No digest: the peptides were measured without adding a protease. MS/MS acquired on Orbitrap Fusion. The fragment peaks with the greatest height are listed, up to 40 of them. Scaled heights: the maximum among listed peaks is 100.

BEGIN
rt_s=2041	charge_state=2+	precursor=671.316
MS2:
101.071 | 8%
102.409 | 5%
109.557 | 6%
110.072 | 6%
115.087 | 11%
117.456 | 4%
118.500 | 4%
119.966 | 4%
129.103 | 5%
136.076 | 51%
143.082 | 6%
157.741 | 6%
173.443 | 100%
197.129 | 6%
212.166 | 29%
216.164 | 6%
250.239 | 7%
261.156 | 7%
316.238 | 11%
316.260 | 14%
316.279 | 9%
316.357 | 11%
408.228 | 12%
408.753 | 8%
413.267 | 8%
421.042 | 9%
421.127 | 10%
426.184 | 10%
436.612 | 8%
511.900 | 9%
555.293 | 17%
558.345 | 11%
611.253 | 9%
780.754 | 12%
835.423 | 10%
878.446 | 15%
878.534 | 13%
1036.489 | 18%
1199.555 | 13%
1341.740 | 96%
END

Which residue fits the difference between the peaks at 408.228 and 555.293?
The separation is 147.065, consistent with phenylalanine (F) at residue mass 147.068.

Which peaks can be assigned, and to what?
101.071 [Imm-Q] | 110.072 [Imm-H] | 115.087 [a2+] | 129.103 [y1-H2O+] | 136.076 [Imm-Y] | 143.082 [b2+] | 261.156 [y2+] | 408.228 [y3+] | 555.293 [y4+] | 1036.489 [y8+] | 1199.555 [y9+]

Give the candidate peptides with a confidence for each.
1. AAYEQSHFFNK	high, 99%

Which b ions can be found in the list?
b2.